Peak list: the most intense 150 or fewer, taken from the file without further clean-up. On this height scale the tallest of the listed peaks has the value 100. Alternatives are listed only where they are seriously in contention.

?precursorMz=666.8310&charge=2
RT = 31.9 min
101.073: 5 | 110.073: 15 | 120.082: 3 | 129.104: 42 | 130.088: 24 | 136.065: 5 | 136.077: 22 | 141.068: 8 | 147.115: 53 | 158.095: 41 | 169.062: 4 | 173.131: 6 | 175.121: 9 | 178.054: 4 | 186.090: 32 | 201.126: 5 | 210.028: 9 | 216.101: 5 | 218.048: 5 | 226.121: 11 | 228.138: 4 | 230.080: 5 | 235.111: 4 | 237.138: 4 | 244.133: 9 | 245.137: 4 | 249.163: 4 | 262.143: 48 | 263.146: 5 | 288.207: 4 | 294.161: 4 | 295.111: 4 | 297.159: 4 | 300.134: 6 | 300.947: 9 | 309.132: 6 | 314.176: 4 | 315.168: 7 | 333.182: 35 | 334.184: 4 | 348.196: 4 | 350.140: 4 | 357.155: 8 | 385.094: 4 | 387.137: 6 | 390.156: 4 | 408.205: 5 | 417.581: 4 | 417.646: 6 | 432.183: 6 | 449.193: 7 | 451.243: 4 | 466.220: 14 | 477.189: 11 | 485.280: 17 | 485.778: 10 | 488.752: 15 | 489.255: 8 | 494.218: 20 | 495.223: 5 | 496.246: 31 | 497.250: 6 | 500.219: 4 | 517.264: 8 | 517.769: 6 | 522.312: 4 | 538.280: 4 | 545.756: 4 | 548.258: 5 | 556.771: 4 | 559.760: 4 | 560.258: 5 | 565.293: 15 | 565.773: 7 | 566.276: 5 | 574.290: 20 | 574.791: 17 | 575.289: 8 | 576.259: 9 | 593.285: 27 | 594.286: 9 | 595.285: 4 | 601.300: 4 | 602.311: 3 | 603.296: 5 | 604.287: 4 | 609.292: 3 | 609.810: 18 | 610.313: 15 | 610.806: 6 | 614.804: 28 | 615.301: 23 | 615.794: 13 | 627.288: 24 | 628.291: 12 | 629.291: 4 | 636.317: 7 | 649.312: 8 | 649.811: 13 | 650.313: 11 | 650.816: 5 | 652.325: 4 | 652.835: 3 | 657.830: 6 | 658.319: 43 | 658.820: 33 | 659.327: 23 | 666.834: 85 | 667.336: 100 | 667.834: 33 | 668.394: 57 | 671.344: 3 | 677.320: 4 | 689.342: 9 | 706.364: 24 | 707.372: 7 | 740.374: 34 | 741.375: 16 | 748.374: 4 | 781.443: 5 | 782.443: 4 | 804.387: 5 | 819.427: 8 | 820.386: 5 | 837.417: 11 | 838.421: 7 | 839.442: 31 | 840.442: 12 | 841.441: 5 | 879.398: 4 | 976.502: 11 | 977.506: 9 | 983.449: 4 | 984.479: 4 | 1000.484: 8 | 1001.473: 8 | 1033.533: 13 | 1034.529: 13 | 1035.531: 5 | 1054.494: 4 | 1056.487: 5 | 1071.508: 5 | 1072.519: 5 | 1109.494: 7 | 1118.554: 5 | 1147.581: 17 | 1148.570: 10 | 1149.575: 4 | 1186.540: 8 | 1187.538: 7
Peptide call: NANGHVIMYADK
Confidence: 99%
PTMs: none
Formula: C57H89N17O18S
Explained intensity: 73%
Labelled peaks: {"667.336": "precursor 2+ iso1", "666.834": "precursor 2+", "147.115": "y1", "262.143": "y2", "658.319": "precursor-NH3 2+", "129.104": "y1-H2O", "158.095": "a2", "333.182": "y3", "740.374": "y6", "658.820": "precursor-NH3 2+ iso1", "667.834": "precursor 2+ iso2", "186.090": "b2", "839.442": "y7", "496.246": "y4", "593.285": "b6", "627.288": "y5", "130.088": "y1-NH3", "706.364": "b7", "659.327": "precursor-NH3 2+ iso2", "136.077": "imm Y", "574.290": "y10 2+", "494.218": "b5", "609.810": "y11 2+", "1147.581": "y10", "574.791": "y10 2+ iso1", "741.375": "y6 iso1", "110.073": "imm H", "488.752": "y8 2+", "610.313": "y11 2+ iso1", "565.293": "y10-H2O 2+", "466.220": "a5", "1033.533": "y9", "1034.529": "y9 iso1", "628.291": "y5 iso1", "840.442": "y7 iso1", "477.189": "b5-NH3", "837.417": "b8", "976.502": "y8", "689.342": "b7-NH3", "244.133": "y2-H2O", "576.259": "b6-NH3", "594.286": "b6 iso1", "977.506": "y8 iso1", "489.255": "y8 2+ iso1", "517.264": "y9 2+", "1186.540": "b11", "1000.484": "b9", "575.289": "y10 2+ iso2", "357.155": "b4", "1187.538": "b11 iso1", "707.372": "b7 iso1", "565.773": "y10-NH3 2+", "838.421": "b8 iso1", "315.168": "y3-H2O", "309.132": "NGH internal", "300.134": "b3", "657.830": "precursor-H2O 2+", "517.769": "y9 2+ iso1", "497.250": "y4 iso1", "495.223": "b5 iso1", "841.441": "y7 iso2", "1072.519": "b10 iso1", "408.205": "NGHV internal", "820.386": "b8-NH3", "1035.531": "y9 iso2", "1071.508": "b10", "263.146": "y2 iso1", "566.276": "y10-NH3 2+ iso1", "983.449": "b9-NH3", "629.291": "y5 iso2", "169.062": "b2-NH3", "235.111": "YA internal", "334.184": "y3 iso1", "245.137": "IM internal", "237.138": "HV internal", "595.285": "b6 iso2", "350.140": "YAD internal", "294.161": "GHV internal", "1054.494": "b10-NH3", "601.300": "y11-NH3 2+"}

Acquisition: Sample details: material: bacterial cells; medium: meat simulation medium; time: exponential growth phase. Proteins were subjected to digestion with trypsin. The measurements used Q Exactive HF-X as the mass spectrometer and HCD for fragmentation.